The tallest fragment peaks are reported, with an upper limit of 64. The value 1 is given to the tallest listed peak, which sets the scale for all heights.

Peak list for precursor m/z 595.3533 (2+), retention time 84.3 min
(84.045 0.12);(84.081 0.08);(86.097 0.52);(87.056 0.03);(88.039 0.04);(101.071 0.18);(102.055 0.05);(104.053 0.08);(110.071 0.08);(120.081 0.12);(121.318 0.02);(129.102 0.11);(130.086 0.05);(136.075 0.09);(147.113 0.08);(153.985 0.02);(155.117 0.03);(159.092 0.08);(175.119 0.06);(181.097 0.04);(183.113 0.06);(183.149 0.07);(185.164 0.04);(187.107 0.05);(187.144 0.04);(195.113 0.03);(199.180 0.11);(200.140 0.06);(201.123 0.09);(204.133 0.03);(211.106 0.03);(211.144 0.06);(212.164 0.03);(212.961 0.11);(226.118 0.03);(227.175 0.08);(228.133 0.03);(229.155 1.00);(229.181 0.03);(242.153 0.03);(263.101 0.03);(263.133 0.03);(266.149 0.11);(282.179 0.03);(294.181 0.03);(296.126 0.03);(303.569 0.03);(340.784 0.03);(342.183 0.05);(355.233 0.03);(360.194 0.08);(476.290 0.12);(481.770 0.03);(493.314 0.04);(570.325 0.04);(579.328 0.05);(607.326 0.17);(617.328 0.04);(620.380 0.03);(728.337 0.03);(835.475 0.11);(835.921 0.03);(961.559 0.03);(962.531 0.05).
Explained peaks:
229.155,y2
86.097,Imm-L/I
101.071,Imm-Q
607.326,internal PPAPIM
476.290,internal PPAPI
84.045,Imm-Q-NH3
835.475,y8
199.180,a2
266.149,internal PPA
104.053,Imm-M
227.175,b2
360.194,y3
211.144,y2-H2O
342.183,y3-H2O
570.325,y5
961.559,b9
195.113,internal PP
226.118,internal QP
620.380,b6
282.179,internal API
355.233,b3
Call: LLQPPAPIMPL (prob. 98%)
Theoretical neutral mass: 1188.6941 Da | From protein: Coatomer subunit alpha (COPA, Q27954) | Location: 794-804 | Species: Bos taurus | Precursor neutral mass: 1188.692 Da | Cleavage: one end was not made by the enzyme

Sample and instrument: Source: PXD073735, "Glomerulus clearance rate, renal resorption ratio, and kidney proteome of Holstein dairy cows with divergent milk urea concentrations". Derived from Bos taurus. Experimental condition: strain: German Holstein; material: kidney cortex and medulla; medium: total mixed ration, 15% crude protein. The sample was digested using trypsin. Measurements were performed with Q Exactive HF as the instrument.